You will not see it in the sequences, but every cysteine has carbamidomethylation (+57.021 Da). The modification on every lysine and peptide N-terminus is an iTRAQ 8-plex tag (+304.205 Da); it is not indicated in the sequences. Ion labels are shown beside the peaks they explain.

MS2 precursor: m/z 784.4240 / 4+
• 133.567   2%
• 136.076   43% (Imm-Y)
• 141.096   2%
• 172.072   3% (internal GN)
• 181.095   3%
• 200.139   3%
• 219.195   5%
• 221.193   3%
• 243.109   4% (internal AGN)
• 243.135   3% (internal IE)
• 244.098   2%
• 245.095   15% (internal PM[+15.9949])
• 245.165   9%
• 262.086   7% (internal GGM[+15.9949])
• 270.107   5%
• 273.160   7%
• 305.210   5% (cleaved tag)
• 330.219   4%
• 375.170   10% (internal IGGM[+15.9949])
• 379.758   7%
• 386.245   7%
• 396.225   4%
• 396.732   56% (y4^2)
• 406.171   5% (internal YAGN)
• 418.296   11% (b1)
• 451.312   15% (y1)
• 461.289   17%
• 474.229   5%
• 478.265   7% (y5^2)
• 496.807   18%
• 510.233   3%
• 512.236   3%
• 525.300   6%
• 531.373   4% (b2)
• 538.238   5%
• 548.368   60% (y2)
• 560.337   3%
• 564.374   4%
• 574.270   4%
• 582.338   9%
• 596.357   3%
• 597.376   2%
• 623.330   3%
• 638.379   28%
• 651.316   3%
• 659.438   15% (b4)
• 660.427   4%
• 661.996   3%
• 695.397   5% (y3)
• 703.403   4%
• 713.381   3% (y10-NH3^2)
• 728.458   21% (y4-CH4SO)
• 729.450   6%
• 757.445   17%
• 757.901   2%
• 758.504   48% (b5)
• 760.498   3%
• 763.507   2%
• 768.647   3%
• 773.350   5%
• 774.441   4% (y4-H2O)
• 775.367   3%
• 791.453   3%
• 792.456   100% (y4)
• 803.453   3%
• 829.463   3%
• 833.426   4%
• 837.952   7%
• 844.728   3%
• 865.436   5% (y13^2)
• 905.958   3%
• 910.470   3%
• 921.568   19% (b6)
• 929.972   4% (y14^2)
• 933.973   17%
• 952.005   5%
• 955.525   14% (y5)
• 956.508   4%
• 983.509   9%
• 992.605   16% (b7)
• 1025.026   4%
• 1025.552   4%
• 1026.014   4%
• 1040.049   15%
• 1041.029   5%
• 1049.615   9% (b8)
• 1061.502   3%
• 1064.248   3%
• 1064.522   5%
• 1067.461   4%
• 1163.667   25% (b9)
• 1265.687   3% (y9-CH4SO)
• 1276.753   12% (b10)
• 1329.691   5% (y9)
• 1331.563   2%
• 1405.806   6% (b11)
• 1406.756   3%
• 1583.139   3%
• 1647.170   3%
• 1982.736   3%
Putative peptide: LLGAVYAGNIEGTEIGGM[+15.9949]LYPM[+15.9949]PK - very strong
Formula: C127[13C]14H228N32[15N]2O41S2
Theoretical neutral mass: 3133.6653 Da
Matched intensity: 61%
Organism: Phaeodactylum tricornutum

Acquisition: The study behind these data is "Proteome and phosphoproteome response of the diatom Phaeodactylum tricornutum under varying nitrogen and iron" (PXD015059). Origin (species): Phaeodactylum tricornutum. Sample conditions: material: cells. The enzyme used for digestion was trypsin. The peptides were measured on LTQ Orbitrap Velos.